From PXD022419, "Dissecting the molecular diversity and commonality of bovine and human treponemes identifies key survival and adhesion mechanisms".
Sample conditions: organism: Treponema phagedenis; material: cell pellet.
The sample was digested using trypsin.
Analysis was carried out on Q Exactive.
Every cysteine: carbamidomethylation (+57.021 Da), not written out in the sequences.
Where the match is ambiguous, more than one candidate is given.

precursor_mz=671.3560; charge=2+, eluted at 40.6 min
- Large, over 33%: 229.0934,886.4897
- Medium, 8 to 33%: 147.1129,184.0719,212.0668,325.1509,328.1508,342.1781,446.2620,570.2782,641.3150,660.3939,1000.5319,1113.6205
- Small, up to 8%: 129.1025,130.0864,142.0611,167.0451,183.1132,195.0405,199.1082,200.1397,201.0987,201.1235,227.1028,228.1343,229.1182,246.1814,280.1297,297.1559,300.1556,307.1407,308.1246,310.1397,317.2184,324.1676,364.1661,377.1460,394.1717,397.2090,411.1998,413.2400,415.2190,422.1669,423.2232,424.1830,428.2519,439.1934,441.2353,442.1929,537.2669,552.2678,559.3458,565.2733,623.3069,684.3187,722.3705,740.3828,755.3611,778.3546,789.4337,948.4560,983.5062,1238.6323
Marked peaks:
147.1129	y(1) +K
246.1814	y(2) +V
317.2184	y(3) +A
446.2620	y(4) +E
559.3458	y(5) +I
660.3939	y(6) +T
789.4337	y(7) +E
886.4897	y(8) +P
1000.5319	y(9) +N
1113.6205	y(10) +L
229.0934	b(2) +NN
342.1781	b(3) +L
129.1025	y(1)-H2O
130.0864	y(1)-NH3
428.2519	y(4)-H2O
983.5062	y(9)-NH3
212.0668	b(2)-NH3
324.1676	b(3)-H2O
325.1509	b(3)-NH3
439.1934	b(4)-NH3
201.0987	a(2)
199.1082	int PE-CO
200.1397	int NL-CO
227.1028	int PE
228.1343	int NL
300.1556	int EAV
310.1397	int PET-H2O
328.1508	int PET
413.2400	int IEAV
415.2190	int TIEA
441.2353	int PETI
442.1929	int NPET
570.2782	int PETIE
641.3150	int PETIEA
Putative IDs:
1. NNLNPETIEAVK | 99%
Mods: none; Molecular formula: C57H96N16O21; Share of listed intensity explained: 76%; Bond coverage: 10 of 11; Protein match: CpXC domain-containing protein (FUT82_12245, A0A0B7GRJ7); Residues: 121-132; Residues the ladder does not order: none